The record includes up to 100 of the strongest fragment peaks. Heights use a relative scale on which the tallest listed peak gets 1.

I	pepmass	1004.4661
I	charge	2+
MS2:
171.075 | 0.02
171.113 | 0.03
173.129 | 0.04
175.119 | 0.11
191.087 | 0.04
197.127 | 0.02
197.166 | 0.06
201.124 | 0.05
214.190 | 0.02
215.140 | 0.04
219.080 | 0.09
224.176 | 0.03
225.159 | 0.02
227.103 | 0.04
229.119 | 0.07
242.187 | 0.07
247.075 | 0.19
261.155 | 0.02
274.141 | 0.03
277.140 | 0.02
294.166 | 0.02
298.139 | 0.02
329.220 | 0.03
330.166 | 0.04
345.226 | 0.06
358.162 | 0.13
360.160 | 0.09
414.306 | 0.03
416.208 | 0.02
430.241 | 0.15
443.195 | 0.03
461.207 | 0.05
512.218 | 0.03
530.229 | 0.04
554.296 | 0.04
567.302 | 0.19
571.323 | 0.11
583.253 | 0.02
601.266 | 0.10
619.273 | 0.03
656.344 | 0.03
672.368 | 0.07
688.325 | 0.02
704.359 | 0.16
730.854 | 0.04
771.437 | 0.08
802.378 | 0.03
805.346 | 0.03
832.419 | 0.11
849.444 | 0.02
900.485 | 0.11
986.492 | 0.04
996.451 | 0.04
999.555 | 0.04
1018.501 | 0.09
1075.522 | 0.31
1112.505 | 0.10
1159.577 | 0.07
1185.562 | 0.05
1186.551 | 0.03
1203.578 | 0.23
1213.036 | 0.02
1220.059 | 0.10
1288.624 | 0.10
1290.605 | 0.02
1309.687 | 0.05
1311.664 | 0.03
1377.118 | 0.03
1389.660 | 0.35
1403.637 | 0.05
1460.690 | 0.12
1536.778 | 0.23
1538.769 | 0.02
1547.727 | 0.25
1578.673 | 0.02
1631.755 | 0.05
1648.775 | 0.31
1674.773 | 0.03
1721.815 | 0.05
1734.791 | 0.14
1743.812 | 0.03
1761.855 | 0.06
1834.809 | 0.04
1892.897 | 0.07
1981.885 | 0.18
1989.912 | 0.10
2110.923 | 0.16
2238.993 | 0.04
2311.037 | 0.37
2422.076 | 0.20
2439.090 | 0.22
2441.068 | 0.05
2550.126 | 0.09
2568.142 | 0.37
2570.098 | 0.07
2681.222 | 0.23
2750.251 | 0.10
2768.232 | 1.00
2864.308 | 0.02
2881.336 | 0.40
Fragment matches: 219.08 a2; 247.08 b2; 274.14 y3; 360.16 b3; 430.24 y4; 443.20 b4-18; 461.21 b4; 530.23 b5-18; 567.30 y5; 601.27 b6-18; 619.27 b6; 704.36 y6; 730.85 y12^2+; 805.35 b7; 832.42 y7; 1018.50 y8; 1075.52 y9; 1185.56 y10-18; 1186.55 y10-17; 1203.58 y10; 1389.66 y11; 1460.69 y12; 1547.73 y13; 1631.76 y14-17; 1648.78 y14; 1734.79 b14; 1761.86 y15; 1892.90 y16
Putative peptide: DMITSAWQGWQHHRPSA
Match confidence: 99%
Precursor mass error: +0.3 ppm
Bonds covered: 14 of 16
Source protein: UDP-glucose 4-epimerase (galE3, A0ABY3Z6Q0)

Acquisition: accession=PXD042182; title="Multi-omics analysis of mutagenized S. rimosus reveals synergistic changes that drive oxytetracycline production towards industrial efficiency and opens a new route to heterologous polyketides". Sample origin: Streptomyces rimosus subsp. rimosus. The sample: material: cells. Proteolysis was carried out with trypsin. The instrument used was Q Exactive HF. Charge deconvolution was applied to those fragments whose charge was readable.